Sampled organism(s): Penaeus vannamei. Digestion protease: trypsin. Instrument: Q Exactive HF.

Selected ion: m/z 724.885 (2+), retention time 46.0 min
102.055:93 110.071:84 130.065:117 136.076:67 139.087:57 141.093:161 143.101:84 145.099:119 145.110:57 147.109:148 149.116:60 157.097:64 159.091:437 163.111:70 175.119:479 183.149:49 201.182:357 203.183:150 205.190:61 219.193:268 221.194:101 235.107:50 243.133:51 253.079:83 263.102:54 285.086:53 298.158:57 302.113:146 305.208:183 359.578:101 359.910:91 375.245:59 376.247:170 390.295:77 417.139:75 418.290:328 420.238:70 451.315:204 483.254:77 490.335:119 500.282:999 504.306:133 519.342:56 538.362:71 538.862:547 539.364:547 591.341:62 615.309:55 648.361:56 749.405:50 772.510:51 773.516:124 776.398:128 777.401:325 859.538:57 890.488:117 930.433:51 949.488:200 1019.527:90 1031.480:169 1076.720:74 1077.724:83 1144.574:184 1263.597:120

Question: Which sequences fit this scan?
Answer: [iTRAQ8plex]-ITWEDPLDR
Certainty: firm

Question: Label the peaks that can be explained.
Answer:
* 102.06 = immonium E
* 159.09 = immonium W
* 175.12 = y1
* 418.29 = b1
* 483.25 = y4-NH3
* 500.28 = y4
* 519.34 = b2
* 615.31 = y5
* 930.43 = y7
* 949.49 = b5
* 1031.48 = y8

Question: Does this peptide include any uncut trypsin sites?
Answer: None were missed.

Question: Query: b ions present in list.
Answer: b1, b2 and b5.

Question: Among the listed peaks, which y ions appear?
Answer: y1, y4, y5, y7 and y8.

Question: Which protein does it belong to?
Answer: Fibronectin type-III domain-containing protein (C7M84_005575, A0A3R7SUM1), residues 1174 to 1182.